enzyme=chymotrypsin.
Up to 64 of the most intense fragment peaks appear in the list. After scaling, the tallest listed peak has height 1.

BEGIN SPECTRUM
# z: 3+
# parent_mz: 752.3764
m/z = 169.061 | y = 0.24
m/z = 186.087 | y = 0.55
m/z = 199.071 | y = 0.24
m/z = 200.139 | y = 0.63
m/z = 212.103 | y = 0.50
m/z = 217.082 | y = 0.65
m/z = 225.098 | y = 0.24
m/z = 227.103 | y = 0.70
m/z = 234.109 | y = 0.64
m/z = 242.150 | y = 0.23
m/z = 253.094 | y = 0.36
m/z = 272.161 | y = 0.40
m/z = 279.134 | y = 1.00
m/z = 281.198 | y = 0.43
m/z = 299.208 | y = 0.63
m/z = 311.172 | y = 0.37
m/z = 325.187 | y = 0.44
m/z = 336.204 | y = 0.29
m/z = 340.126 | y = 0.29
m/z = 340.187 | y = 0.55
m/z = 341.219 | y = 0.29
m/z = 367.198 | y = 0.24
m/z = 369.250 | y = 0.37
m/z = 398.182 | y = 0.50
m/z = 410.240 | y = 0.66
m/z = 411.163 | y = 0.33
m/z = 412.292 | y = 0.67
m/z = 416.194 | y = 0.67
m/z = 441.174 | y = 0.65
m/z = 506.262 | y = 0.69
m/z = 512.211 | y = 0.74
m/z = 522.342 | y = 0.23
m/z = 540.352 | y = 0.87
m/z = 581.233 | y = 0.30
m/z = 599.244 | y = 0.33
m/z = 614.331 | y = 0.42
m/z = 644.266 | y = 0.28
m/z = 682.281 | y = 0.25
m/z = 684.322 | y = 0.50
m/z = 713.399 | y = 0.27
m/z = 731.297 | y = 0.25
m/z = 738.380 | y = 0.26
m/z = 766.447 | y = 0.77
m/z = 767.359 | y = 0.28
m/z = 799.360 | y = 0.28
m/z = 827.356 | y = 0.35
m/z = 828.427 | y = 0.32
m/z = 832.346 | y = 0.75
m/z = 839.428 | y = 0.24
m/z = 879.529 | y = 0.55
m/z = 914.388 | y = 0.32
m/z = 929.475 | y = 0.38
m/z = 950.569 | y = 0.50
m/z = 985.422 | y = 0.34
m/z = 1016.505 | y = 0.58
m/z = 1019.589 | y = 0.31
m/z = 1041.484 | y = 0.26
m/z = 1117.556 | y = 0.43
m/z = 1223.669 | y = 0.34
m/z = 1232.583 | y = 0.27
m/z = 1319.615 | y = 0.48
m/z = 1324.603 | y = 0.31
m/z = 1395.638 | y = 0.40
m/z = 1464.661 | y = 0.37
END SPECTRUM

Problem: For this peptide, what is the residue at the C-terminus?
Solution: The residue is asparagine (N).

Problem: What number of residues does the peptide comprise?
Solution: Residues: 22.

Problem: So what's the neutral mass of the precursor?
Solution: The value is 2254.107 Da, the product of (m/z − 1.00728) and 3.

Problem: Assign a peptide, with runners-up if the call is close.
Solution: AKVIQPELASADTVTSHDASTN [99%]

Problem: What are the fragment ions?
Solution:
- 540.352: b5
- 766.447: b7
- 832.346: y8
- 412.292: b4
- 217.082: y2-NH3
- 441.174: int. TSHD
- 234.109: y2
- 299.208: b3
- 200.139: b2
- 879.529: b8
- 340.187: int. PEL
- 950.569: b9
- 281.198: b3-H2O
- 272.161: int. LAS
- 1223.669: b12
- 411.163: int. SHDA
- 914.388: y9-NH3
- 1019.589: b10-H2O
- 341.219: int. VIQ
- 340.126: int. SHD
- 644.266: y6
- 731.297: y7
- 522.342: b5-H2O

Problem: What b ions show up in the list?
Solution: b2, b3, b4, b5, b7, b8, b9 and b12.

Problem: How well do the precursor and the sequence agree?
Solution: The calculated m/z equals 752.3765; accordingly, the error equals -0.2 ppm.

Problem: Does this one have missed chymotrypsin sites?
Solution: Total missed: 1 (after L8).

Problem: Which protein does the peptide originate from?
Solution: Glucose-6-phosphate isomerase (gpi-1, Q7K707), residues 555 to 576.